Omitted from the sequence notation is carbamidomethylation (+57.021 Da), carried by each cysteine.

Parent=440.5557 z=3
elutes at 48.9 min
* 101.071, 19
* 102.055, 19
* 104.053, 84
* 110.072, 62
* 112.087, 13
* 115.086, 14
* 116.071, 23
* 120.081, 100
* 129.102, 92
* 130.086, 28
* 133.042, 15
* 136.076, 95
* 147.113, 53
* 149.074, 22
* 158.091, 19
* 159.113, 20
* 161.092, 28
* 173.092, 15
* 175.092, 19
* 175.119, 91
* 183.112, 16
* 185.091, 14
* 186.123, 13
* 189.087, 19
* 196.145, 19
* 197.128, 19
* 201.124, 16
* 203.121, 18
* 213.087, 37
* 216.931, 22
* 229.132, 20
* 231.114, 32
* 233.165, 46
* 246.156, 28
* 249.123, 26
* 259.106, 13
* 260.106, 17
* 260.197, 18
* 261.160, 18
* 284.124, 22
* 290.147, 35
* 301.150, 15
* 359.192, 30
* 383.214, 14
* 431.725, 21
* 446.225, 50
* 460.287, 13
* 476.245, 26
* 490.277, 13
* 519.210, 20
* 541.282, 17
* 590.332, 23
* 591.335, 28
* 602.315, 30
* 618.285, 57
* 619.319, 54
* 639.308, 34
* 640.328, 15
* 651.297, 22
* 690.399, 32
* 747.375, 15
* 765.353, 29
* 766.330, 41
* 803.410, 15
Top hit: MASVQYVHTQR
Chance of being right: 0.90
Modified residues: none; Calculated monoisotopic mass: 1318.6452 Da; Cleavages seen: 3 of 10; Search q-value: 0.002; Measured neutral mass: 1318.645 Da; Order not shown by the fragments: M1-Q5, Y6-V7, H8-Q10
Ions assigned: 175.12 [y1], 541.28 [y4], 803.41 [y6], 158.09 [y1-NH3], 175.09 [a2], 101.07 [Imm-Q], 104.05 [Imm-M], 110.07 [Imm-H], 112.09 [Imm-R-NH3], 136.08 [Imm-Y]

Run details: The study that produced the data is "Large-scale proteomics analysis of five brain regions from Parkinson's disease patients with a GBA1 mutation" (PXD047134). Sample source (organism): Homo sapiens. Tissue lysed in 5% SDS, S-Trap digestion with trypsin, nanoUPLC C18 (T3 HSS) 150 min gradient, Q Exactive HFX, data-dependent acquisition Top20. Conditions of this sample: material: brain tissue; clinical group: control. Proteins were digested with trypsin. Fragmented by HCD.